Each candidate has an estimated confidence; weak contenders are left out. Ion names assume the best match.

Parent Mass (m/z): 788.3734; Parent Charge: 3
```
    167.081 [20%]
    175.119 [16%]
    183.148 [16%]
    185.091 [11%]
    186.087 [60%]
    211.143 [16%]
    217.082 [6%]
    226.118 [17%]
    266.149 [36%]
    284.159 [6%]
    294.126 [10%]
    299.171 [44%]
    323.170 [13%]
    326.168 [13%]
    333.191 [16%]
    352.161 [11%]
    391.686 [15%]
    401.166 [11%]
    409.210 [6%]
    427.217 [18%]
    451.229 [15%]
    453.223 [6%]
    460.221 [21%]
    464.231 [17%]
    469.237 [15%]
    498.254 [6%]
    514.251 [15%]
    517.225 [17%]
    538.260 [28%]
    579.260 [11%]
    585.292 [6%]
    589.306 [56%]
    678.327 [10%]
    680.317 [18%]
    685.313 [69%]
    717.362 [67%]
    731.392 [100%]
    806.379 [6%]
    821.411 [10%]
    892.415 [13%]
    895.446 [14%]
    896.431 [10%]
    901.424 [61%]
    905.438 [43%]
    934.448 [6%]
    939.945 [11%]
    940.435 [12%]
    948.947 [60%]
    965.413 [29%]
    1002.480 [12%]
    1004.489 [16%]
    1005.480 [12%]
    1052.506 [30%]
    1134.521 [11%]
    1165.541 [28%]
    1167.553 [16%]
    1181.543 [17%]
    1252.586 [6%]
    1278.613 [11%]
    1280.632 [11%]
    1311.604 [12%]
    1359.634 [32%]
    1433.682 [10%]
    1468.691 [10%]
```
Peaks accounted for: 731.392 = y7; 905.438 = y8 +C[Propionamide]; 453.223 = y8^2+; 1052.506 = y9 +F; 1181.543 = y10 +E; 1252.586 = y11 +A; 217.082 = b2 +TD; 517.225 = b5 +KGD; 685.313 = b7 +PA; 391.686 = b8^2+ +P; 895.446 = b9 +I; 1311.604 = b13; 1165.541 = b12-NH3; 266.149 = PAP internal; 401.166 = PSSE internal; 427.217 = PITD internal; 498.254 = PITDA internal; 514.251 = PSSEI internal
Best hit: TDKGDPAPITDAEFC[Propionamide]PSSEIAK
How sure: tentative, 40%
Observed mass: 2362.098 Da

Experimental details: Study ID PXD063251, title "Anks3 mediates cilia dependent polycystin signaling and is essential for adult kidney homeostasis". The biological source of the sample is Mus musculus. Sample details: strain: Pkd1 flox/flox; Pax8rtTA; TetOCre; material: primary kidney cell culture; extract: anti-Anks3 immunoprecipitate, 75 kDa gel band. Peptides were produced with trypsin as the protease. Source instrument: Q Exactive Plus.